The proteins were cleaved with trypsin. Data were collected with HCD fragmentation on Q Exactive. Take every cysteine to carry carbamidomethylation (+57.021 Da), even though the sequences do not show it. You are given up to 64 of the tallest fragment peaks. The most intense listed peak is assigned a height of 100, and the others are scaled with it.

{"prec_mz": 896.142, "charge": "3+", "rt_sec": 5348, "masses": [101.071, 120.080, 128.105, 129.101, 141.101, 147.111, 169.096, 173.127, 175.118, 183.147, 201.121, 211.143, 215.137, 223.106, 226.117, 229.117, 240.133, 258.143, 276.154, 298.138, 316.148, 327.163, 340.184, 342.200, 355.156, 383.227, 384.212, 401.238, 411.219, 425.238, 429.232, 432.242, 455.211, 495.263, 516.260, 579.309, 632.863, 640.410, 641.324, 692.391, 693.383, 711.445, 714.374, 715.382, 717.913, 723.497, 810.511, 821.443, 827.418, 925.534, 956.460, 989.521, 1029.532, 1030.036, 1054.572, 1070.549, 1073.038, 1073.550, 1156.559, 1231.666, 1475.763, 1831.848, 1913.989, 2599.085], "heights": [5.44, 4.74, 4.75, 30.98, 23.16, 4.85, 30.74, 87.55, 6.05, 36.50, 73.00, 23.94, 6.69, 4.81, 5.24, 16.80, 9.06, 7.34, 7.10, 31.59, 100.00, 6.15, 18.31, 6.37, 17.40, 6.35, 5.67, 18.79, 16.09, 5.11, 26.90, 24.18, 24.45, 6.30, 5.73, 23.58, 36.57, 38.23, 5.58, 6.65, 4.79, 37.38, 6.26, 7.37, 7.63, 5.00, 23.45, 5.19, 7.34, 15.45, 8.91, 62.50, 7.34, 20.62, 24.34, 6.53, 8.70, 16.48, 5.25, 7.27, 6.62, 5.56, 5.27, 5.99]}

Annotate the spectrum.
147.111 → y1 +K
276.154 → y2 +E
432.242 → y4 +GV
579.309 → y5 +F
692.391 → y6 +I
821.443 → y7 +E
411.219 → y7²⁺
989.521 → y9 +PA
495.263 → y9²⁺
1029.532 → y20²⁺
1073.038 → y21²⁺ +S
201.121 → b2 +TV
316.148 → b3 +D
429.232 → b4 +I
129.101 → y1-H2O
258.143 → y2-H2O
298.138 → b3-H2O
173.127 → a2
401.238 → a4
141.101 → internal PA-CO
169.096 → internal PA
183.147 → internal LP-CO
211.143 → internal LP
226.117 → internal PAG
229.117 → internal DI
340.184 → internal ELP
342.200 → internal DIL
355.156 → internal PAGE
120.080 → F immonium

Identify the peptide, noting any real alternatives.
TVDILSPAGEKTGSVELPAEIFGVEK (0.99)

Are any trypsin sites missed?
The number of missed sites is 1: after K11.

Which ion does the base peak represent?
Ion b3 is the peak at m/z 316.148: the first 3 residues (TVD), charge 1+.

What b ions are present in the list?
b2, b3 and b4.